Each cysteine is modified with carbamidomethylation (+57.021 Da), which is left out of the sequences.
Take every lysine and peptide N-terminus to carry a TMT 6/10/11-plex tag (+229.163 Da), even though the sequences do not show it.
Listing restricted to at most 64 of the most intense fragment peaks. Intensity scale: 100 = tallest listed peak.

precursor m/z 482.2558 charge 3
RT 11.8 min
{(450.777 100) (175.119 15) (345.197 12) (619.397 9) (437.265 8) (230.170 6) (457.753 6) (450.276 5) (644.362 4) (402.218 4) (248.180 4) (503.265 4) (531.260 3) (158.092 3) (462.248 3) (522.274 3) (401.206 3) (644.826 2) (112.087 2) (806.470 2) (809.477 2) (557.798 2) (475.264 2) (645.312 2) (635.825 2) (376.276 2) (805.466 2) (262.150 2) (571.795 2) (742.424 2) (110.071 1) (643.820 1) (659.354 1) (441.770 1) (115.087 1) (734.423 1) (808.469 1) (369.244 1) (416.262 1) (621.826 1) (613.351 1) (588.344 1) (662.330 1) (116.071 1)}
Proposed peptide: GDENRPMLQR
Estimated probability: 99%
Mods: only the fixed ones | Calculated mass: 1443.7455 Da | Precursor mass error: +0.0 ppm | Protein match: Threonine--tRNA ligase (thrS, A0ABX6NJM7) | Location: 206-215 | Protein's organism: Oceanidesulfovibrio marinus | Measured neutral mass: 1443.746 Da
Annotation: immonium R-NH3 (112.087); y1-NH3 (158.092); y1 (175.119); cleaved tag (230.170); b5++ (401.206); b2 (402.218); y3 (416.262); y7++ (457.753); a3 (503.265); y8++ (522.274); b3 (531.260); b8++ (571.795); b9++ (635.825)

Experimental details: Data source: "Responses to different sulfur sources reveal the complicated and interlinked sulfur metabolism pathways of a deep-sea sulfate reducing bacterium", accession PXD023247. Taxonomy: Oceanidesulfovibrio marinus. Sample details: run type: fraction series; strain: CS1; material: cells. Proteins were cut into peptides with trypsin. Recorded with HCD fragmentation (instrument: Q Exactive Plus).